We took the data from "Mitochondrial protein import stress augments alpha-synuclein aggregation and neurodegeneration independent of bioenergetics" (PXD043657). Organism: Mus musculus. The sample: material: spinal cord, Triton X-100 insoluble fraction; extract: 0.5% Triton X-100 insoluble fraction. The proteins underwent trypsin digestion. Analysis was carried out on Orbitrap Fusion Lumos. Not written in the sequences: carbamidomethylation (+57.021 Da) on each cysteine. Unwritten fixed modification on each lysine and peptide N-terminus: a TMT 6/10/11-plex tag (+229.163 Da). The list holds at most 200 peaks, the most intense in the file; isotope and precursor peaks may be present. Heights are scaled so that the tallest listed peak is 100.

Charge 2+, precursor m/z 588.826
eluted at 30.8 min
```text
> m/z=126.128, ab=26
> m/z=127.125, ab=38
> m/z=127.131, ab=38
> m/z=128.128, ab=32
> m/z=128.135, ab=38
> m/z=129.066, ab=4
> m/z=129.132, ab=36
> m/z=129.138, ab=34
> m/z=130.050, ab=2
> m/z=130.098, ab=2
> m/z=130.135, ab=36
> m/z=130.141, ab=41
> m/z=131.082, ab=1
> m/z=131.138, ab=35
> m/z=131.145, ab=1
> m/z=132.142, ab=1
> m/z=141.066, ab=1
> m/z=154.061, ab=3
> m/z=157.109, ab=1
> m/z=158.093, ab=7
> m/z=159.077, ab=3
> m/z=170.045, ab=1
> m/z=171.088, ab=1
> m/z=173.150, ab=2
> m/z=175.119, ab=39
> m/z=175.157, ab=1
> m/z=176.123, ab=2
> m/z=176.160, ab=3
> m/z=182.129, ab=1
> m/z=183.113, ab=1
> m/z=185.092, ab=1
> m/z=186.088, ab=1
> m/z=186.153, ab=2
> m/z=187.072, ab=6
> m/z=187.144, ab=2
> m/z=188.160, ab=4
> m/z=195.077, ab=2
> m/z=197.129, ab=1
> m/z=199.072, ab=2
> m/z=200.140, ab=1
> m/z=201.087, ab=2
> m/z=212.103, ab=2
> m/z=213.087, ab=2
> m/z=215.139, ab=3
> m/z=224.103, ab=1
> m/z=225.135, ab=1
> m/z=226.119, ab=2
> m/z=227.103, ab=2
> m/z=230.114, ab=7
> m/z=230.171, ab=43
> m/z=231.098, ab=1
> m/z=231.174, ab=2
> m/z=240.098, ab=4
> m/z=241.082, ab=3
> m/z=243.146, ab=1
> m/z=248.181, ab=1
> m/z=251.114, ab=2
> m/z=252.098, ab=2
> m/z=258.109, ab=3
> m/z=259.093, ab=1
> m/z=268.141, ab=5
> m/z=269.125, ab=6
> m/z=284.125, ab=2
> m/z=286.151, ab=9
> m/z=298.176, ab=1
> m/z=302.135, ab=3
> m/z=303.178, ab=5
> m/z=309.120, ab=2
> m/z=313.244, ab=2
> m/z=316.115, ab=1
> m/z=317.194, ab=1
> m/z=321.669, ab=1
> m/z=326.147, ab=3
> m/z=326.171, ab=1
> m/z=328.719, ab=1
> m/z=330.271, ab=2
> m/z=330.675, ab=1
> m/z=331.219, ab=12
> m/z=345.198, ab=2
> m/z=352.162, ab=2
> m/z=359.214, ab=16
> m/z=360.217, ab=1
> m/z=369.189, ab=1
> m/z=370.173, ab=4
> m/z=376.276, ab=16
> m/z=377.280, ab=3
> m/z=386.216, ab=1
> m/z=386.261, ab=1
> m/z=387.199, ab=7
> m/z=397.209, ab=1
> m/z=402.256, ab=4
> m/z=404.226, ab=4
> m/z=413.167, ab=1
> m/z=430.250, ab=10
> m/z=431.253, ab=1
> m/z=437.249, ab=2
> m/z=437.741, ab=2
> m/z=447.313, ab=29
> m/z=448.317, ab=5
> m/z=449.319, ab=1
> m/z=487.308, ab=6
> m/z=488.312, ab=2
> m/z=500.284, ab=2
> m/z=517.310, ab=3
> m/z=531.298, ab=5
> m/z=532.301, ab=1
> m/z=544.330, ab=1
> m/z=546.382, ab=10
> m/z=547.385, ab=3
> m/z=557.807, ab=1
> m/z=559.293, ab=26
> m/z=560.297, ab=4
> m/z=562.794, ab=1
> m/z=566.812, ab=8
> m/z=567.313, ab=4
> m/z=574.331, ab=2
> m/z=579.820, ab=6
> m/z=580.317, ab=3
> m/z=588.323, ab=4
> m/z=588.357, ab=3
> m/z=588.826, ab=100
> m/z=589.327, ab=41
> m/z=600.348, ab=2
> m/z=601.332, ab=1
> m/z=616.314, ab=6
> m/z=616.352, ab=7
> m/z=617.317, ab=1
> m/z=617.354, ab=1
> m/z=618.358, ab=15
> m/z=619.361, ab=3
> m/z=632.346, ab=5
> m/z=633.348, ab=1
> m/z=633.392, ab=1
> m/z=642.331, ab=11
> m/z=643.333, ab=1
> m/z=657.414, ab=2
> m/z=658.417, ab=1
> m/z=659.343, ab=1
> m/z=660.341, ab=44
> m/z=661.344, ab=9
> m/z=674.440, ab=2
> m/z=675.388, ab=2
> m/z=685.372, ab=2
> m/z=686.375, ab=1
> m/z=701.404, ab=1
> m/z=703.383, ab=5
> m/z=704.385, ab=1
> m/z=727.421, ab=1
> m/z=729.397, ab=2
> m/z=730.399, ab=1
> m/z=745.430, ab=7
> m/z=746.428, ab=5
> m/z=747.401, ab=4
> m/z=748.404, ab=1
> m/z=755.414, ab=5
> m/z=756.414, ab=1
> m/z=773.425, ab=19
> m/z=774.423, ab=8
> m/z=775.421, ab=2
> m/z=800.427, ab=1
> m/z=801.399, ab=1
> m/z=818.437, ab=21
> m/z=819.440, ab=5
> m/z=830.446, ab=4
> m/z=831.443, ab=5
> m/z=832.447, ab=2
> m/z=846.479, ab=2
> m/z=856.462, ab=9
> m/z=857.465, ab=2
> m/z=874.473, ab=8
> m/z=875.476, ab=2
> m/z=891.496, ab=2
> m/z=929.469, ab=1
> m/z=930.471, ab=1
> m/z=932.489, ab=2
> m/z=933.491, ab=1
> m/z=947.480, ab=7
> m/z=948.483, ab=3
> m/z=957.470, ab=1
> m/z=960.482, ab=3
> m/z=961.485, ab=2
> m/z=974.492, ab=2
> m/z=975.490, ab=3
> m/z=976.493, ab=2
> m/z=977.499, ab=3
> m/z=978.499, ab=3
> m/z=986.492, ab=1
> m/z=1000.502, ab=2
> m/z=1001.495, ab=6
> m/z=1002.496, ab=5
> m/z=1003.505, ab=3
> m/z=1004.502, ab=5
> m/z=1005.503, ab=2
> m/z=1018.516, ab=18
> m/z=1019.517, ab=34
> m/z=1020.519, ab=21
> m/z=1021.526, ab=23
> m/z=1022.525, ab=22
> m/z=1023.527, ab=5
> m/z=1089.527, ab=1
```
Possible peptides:
#1 EAETLTQR | 99%
Mods: only the fixed ones; Intensity explained: 68%; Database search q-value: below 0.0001; Protein match: Myosin-14 (Myh14, Q6URW6); Species: Mus musculus; Measured neutral mass: 1175.637 Da; Residues the ladder does not order: none
Assigned peaks:
m/z 175.119: y1
m/z 303.178: y2
m/z 404.226: y3
m/z 517.310: y4
m/z 618.358: y5
m/z 747.401: y6
m/z 818.437: y7
m/z 359.214: b1
m/z 430.250: b2
m/z 559.293: b3
m/z 660.341: b4
m/z 773.425: b5
m/z 874.473: b6
m/z 157.109: y1-H2O
m/z 158.093: y1-NH3
m/z 286.151: y2-NH3
m/z 386.216: y3-H2O
m/z 387.199: y3-NH3
m/z 500.284: y4-NH3
m/z 600.348: y5-H2O
m/z 601.332: y5-NH3
m/z 729.397: y6-H2O
m/z 800.427: y7-H2O
m/z 642.331: b4-H2O
m/z 755.414: b5-H2O
m/z 856.462: b6-H2O
m/z 331.219: a1
m/z 402.256: a2
m/z 531.298: a3
m/z 632.346: a4
m/z 745.430: a5
m/z 846.479: a6
m/z 579.820: precursor-H2O 2+
m/z 588.826: precursor 2+
m/z 187.144: int TL-CO
m/z 197.129: int TL-H2O
m/z 201.087: int AE
m/z 212.103: int TQ-H2O
m/z 213.087: int ET-H2O
m/z 215.139: int TL
m/z 230.114: int TQ
m/z 231.098: int ET
m/z 284.125: int AET-H2O
m/z 302.135: int AET
m/z 230.171: intact tag
m/z 126.128: reporter
m/z 127.125: reporter
m/z 127.131: reporter
m/z 128.128: reporter
m/z 128.135: reporter
m/z 129.132: reporter
m/z 129.138: reporter
m/z 130.135: reporter
m/z 130.141: reporter
m/z 131.138: reporter
m/z 131.145: reporter
m/z 132.142: reporter M+1
m/z 176.123: y1 M+1
m/z 231.174: intact tag M+1
m/z 360.217: b1 M+1
m/z 431.253: b2 M+1
m/z 532.301: a3 M+1
m/z 560.297: b3 M+1
m/z 580.317: precursor-H2O 2+ M+1
m/z 589.327: precursor 2+ M+1
m/z 619.361: y5 M+1
m/z 633.348: a4 M+1
m/z 643.333: b4-H2O M+1
m/z 661.344: b4 M+1
m/z 730.399: y6-H2O M+1
m/z 746.428: a5 M+1
m/z 748.404: y6 M+1
m/z 756.414: b5-H2O M+1
m/z 774.423: b5 M+1
m/z 775.421: b5 M+2
m/z 819.440: y7 M+1
m/z 857.465: b6-H2O M+1
m/z 875.476: b6 M+1